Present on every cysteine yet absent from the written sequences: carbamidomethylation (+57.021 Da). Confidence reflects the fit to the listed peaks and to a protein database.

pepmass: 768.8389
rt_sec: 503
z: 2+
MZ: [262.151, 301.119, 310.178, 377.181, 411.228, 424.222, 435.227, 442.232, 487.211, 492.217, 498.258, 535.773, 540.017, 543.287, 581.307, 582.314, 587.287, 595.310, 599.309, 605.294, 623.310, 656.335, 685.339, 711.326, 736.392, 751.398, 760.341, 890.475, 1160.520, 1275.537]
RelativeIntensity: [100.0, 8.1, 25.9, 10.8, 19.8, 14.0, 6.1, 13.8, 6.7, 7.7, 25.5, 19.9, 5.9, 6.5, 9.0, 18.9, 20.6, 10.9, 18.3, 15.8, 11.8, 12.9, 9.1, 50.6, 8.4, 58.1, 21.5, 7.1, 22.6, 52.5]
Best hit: DGQMTVQREDDSR
Reliability: 90%
Alternatives: none
Mods: none
Calculated monoisotopic mass: 1535.6634 Da
Explained intensity: 44%
Backbone bonds with an ion: 6 of 12
Source protein: Large ribosomal subunit protein uL6 (rplF, Q1D760)
Taxon: Myxococcus xanthus
Neutral mass: 1535.663 Da
Stretches of unproven order: G2-Q3, M4-Q7, R8-E9, S12-R13
Explained peaks: 262.151: y2+, 1275.537: b11+, 711.326: y12++, 1160.520: b10+, 760.341: b7+, 377.181: y3+, 301.119: b3+, 492.217: y4+

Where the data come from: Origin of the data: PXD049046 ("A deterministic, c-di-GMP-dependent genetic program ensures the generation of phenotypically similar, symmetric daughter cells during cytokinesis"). Material from Myxococcus xanthus was analysed. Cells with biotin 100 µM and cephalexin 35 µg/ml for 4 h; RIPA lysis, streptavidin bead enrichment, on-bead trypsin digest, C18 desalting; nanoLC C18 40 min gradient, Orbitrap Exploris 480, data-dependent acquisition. The sample: material: cells; treatment: biotin 100 µM and cephalexin 35 µg/ml; time: 4 h; medium: 1% CTT liquid medium; extract: streptavidin enrichment of biotinylated proteins, on-bead tryptic digest. The digest was prepared with trypsin. Instrument and fragmentation method: Orbitrap Exploris 480, HCD.